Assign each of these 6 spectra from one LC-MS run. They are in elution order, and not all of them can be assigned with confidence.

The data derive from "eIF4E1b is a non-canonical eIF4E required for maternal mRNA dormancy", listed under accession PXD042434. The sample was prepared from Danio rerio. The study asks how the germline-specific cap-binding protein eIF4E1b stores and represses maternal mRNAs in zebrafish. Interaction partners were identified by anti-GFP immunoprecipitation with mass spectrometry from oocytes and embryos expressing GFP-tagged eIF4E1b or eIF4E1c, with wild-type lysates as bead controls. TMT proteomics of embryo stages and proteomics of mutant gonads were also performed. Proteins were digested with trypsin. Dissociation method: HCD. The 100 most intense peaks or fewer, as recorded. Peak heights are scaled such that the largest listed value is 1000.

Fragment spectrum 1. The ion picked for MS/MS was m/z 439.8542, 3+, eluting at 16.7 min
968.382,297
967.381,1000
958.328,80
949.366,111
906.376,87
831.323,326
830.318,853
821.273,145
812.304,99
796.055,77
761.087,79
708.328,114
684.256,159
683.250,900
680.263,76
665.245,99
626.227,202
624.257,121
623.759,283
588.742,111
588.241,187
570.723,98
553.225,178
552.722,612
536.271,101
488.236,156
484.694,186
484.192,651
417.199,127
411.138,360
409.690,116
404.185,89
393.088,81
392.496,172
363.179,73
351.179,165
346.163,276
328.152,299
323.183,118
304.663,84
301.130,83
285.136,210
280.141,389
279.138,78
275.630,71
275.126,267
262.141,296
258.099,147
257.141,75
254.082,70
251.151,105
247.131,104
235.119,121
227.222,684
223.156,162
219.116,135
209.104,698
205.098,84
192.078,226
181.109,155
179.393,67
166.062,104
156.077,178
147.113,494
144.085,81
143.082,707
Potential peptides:
* AAAHHFGSQC[+45.9877]DK	good, 90%
Measured neutral mass: 1316.541 Da
What each peak is:
143.082 → b2
144.085 → b2 isotope
147.113 → y1
181.109 → internal AH-CO
205.098 → internal FG
209.104 → internal AH
247.131 → internal HH-CO
257.141 → internal HF-CO
262.141 → y2
275.126 → internal HH
280.141 → internal AAH
285.136 → internal HF
323.183 → a4
346.163 → internal AHH
351.179 → b4
392.496 → y10+++
393.088 → internal QC[+45.9877]D
411.138 → y3
417.199 → internal AAHH
484.192 → y8++
484.694 → y8++ isotope
488.236 → b5
552.722 → y9++
553.225 → y9++ isotope
588.241 → y10++
588.742 → y10++ isotope
623.759 → y11++
624.257 → y11++ isotope
626.227 → y5
665.245 → y6-H2O
683.250 → y6
684.256 → y6 isotope
812.304 → y7-H2O
830.318 → y7
831.323 → y7 isotope
949.366 → y8-H2O
967.381 → y8
968.382 → y8 isotope

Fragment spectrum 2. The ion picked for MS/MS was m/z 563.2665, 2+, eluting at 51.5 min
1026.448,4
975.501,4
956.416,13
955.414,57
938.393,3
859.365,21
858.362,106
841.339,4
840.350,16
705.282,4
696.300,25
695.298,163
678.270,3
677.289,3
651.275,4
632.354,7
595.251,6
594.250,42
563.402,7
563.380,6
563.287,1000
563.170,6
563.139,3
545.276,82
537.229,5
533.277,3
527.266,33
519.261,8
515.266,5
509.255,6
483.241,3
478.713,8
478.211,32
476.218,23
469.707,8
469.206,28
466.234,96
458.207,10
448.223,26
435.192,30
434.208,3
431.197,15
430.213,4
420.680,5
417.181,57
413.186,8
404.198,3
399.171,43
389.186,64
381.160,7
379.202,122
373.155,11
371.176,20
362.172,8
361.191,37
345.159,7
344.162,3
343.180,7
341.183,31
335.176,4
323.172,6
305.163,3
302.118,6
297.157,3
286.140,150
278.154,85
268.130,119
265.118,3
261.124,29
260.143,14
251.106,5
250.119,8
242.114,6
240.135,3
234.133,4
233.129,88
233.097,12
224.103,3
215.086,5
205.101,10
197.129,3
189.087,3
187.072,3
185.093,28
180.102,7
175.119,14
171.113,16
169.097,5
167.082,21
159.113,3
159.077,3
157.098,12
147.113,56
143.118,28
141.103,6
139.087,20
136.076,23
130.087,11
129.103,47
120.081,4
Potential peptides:
* VAPYTGC[+45.9877]NVR	good, 90%
Measured neutral mass: 1124.518 Da
What each peak is:
136.076 → imm. Y
143.118 → a2
171.113 → b2
175.119 → y1
344.162 → internal PYT-H2O
362.172 → internal PYT
420.680 → y7-H2O++
469.206 → y8-H2O++
469.707 → y8-H2O++ isotope
478.211 → y8++
478.713 → y8++ isotope
537.229 → y4
594.250 → y5
595.251 → y5 isotope
677.289 → y6-H2O
678.270 → y6-NH3
695.298 → y6
696.300 → y6 isotope
840.350 → y7-H2O
841.339 → y7-NH3
858.362 → y7
859.365 → y7 isotope
938.393 → y8-NH3
955.414 → y8
956.416 → y8 isotope
1026.448 → y9

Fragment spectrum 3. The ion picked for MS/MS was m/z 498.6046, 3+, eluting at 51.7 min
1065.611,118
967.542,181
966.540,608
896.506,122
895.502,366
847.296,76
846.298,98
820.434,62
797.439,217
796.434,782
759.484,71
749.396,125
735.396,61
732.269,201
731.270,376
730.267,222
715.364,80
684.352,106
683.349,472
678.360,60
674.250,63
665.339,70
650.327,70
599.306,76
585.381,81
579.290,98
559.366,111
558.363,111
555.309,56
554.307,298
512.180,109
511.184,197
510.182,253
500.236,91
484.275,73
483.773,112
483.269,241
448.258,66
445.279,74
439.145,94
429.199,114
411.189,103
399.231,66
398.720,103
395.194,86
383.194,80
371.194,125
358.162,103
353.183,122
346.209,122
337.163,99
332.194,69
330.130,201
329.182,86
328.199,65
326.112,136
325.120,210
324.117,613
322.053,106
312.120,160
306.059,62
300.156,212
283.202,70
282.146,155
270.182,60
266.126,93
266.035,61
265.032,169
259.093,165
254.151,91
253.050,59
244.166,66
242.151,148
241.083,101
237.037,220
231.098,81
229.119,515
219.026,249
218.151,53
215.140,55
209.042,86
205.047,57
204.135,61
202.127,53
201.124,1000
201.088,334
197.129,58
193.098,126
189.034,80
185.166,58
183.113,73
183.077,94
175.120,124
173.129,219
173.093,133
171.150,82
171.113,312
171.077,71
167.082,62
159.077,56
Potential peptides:
* VEEAVAVLQ[+0.9840]AHQAK	firm, 99%
Molecular formula: C65H108N18O22 | Error: +2.3 ppm | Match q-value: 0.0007 | Measured neutral mass: 1492.792 Da | Residues the ladder does not order: V1-E2, A13-K14
What each peak is:
201.124 → a2
202.127 → a2 isotope
218.151 → y2
229.119 → b2
242.151 → internal AVA
270.182 → internal VAV
282.146 → internal EAV-H2O
300.156 → internal EAV
312.120 → internal EEA-H2O
328.199 → y3-H2O
329.182 → y3-NH3
330.130 → internal EEA
337.163 → internal AHQ
346.209 → y3
358.162 → b3
371.194 → internal EAVA
398.720 → y7++
411.189 → b4-H2O
429.199 → b4
448.258 → y8++
483.269 → y4
484.275 → y4 isotope
554.307 → y5
555.309 → y5 isotope
599.306 → b6
683.349 → y6
684.352 → y6 isotope
796.434 → y7
797.439 → y7 isotope
895.502 → y8
896.506 → y8 isotope
966.540 → y9
967.542 → y9 isotope
1065.611 → y10

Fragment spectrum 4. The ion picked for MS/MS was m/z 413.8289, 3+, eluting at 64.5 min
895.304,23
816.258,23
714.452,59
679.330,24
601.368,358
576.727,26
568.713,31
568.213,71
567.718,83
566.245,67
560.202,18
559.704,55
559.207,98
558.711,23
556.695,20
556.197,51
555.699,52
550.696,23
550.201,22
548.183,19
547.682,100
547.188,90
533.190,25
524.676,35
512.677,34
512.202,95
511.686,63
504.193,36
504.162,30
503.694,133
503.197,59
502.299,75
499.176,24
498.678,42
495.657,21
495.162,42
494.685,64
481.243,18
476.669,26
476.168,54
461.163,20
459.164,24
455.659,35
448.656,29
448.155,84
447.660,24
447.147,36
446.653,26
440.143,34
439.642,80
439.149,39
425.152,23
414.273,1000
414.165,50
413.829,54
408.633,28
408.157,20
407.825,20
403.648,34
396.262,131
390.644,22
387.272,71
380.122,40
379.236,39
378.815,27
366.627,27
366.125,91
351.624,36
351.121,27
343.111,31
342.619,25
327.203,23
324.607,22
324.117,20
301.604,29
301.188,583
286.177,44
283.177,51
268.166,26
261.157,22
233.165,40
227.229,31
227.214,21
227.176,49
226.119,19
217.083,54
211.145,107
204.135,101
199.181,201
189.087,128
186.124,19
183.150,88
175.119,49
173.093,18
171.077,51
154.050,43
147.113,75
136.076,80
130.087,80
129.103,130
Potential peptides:
* SELC[+45.9877]LEGYNK, carrying a calcium ion in place of two protons (+37.947 Da) at an undetermined site	tentative, 40%
Measured neutral mass: 1238.465 Da
What each peak is:
129.103 → y1-H2O
130.087 → y1-NH3
136.076 → imm. Y
147.113 → y1
189.087 → a2
217.083 → b2
261.157 → y2
407.825 → prec-H2O+++
408.157 → prec-H2O+++ isotope
413.829 → prec+++
414.165 → prec+++ isotope
446.653 → y7-H2O++
447.147 → y7-NH3++
455.659 → y7++
481.243 → y4
503.197 → y8-H2O++
503.694 → y8-NH3++
504.193 → y8-NH3++ isotope
512.202 → y8++
567.718 → y9-H2O++
576.727 → y9++
816.258 → b7

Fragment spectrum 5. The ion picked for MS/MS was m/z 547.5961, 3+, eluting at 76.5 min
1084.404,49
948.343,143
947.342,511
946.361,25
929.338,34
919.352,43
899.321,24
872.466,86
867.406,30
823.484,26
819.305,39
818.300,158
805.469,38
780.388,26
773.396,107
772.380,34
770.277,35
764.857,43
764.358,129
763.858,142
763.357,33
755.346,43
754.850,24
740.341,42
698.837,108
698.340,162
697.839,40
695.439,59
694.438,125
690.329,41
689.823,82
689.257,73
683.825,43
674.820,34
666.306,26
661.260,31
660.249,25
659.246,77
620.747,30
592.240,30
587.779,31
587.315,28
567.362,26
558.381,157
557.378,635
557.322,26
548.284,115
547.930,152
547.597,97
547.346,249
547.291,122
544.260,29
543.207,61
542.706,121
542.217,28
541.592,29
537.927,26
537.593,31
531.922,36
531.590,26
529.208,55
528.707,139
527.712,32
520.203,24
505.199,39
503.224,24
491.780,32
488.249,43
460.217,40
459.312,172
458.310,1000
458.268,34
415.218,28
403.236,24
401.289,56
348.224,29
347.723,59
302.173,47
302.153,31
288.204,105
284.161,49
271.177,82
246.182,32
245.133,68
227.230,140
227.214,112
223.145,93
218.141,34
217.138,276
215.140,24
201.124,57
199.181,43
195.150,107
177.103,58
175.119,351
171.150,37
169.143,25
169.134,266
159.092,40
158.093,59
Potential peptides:
* IMGFSEEEHVGLLR with an aluminium ion in place of three protons (+23.958 Da); the site is not settled	good, 90%
Measured neutral mass: 1639.766 Da
What each peak is:
158.093 → y1-NH3
175.119 → y1
217.138 → a2
218.141 → a2 isotope
245.133 → b2
271.177 → y2-NH3
288.204 → y2
302.153 → b3
347.723 → y6++
348.224 → y6++ isotope
401.289 → y3
403.236 → y7-H2O++
458.310 → y4
459.312 → y4 isotope
541.592 → prec-H2O+++
542.706 → b9++
543.207 → b9++ isotope
544.260 → y9-H2O++
547.597 → prec+++
547.930 → prec+++ isotope
557.378 → y5
558.381 → y5 isotope
587.779 → y10-H2O++
592.240 → b10++
620.747 → b11++
661.260 → a6
689.257 → b6
689.823 → y12-H2O++
690.329 → y12-H2O++ isotope
694.438 → y6
695.439 → y6 isotope
755.346 → y13-H2O++
805.469 → y7-H2O
818.300 → b7
819.305 → b7 isotope
823.484 → y7
919.352 → a8
929.338 → b8-H2O
947.342 → b8
948.343 → b8 isotope
1084.404 → b9

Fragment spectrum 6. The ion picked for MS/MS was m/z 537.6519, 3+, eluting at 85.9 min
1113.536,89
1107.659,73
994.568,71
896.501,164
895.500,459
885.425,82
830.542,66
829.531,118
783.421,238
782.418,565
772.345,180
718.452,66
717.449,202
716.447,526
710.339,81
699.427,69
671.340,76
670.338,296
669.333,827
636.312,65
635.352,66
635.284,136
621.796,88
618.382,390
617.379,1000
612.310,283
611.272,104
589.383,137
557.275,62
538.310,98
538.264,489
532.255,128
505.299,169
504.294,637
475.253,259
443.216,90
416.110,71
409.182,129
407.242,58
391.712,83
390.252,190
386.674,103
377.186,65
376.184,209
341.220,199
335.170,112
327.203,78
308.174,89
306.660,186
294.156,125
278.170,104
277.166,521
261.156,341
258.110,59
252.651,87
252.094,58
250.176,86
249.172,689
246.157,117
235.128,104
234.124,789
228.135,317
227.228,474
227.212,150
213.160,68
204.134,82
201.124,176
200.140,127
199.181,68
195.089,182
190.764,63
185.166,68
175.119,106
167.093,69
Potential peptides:
* [+26.0157]-IHINLVIIGHVDGGK	good, 90%
Error: +2.1 ppm | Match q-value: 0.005 | Measured neutral mass: 1609.934 Da | Residues the ladder does not order: I1-H2, G14-K15
What each peak is:
167.093 → internal GH-CO
185.166 → internal LV-CO
195.089 → internal GH
200.140 → internal IN-CO
204.134 → y2
213.160 → internal LV
228.135 → internal IN
249.172 → a2
250.176 → a2 isotope
252.651 → b4++
261.156 → y3
277.166 → b2
278.170 → b2 isotope
294.156 → internal GHV
306.660 → y6++
308.174 → internal IGH
327.203 → internal NLV
335.170 → y7++
341.220 → internal INL
376.184 → y4
377.186 → y4 isotope
390.252 → b3
391.712 → y8++
407.242 → internal IGHV
409.182 → internal GHVD
475.253 → y5
504.294 → b4
505.299 → b4 isotope
589.383 → a5
612.310 → y6
617.379 → b5
618.382 → b5 isotope
669.333 → y7
670.338 → y7 isotope
671.340 → y7 2nd isotope
699.427 → b6-NH3
716.447 → b6
717.449 → b6 isotope
718.452 → b6 2nd isotope
782.418 → y8
783.421 → y8 isotope
829.531 → b7
895.500 → y9
896.501 → y9 isotope
994.568 → y10
1107.659 → y11